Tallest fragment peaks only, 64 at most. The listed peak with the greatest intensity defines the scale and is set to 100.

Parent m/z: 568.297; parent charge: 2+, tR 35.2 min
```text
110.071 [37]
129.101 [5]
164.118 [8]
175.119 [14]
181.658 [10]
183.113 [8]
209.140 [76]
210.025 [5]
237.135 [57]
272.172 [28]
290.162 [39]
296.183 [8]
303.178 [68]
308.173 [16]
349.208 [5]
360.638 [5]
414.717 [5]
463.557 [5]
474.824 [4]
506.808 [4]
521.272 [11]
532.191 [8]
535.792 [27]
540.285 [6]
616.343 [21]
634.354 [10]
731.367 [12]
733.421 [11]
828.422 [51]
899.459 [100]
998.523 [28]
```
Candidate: HVAPDVVDQR
Assignment confidence: near certain, 99%
Also possible: none in contention
PTMs: none; Chemical formula: C48H78N16O16; Share of listed intensity explained: 76%; Backbone bonds with an ion: 7 of 9; Protein: Phenyloxazoline synthase MbtB (mbtB, P9WQ63); Organism: Mycobacterium tuberculosis; Observed mass: 1134.579 Da
Peaks accounted for:
```text
110.071 [37] [H immonium]
129.101 [5] [?]
164.118 [8] [?]
175.119 [14] [y1]
181.658 [10] [?]
183.113 [8] [?]
209.140 [76] [a2]
210.025 [5] [?]
237.135 [57] [b2]
272.172 [28] [?]
290.162 [39] [b3-H2O]
296.183 [8] [?]
303.178 [68] [y2]
308.173 [16] [b3]
349.208 [5] [?]
360.638 [5] [?]
414.717 [5] [y7^2+]
463.557 [5] [?]
474.824 [4] [?]
506.808 [4] [?]
521.272 [11] [?]
532.191 [8] [?]
535.792 [27] [?]
540.285 [6] [?]
616.343 [21] [y5]
634.354 [10] [?]
731.367 [12] [y6]
733.421 [11] [?]
828.422 [51] [y7]
899.459 [100] [y8]
998.523 [28] [y9]
```

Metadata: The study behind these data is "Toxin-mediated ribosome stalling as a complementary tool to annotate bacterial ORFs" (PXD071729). The specimen is from Mycobacterium tuberculosis H37Rv. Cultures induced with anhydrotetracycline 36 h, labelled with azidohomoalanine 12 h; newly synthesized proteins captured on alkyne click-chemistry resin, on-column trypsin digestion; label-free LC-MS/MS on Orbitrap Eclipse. Enzymatic digestion was performed using trypsin. Acquisition instrument: Orbitrap Eclipse.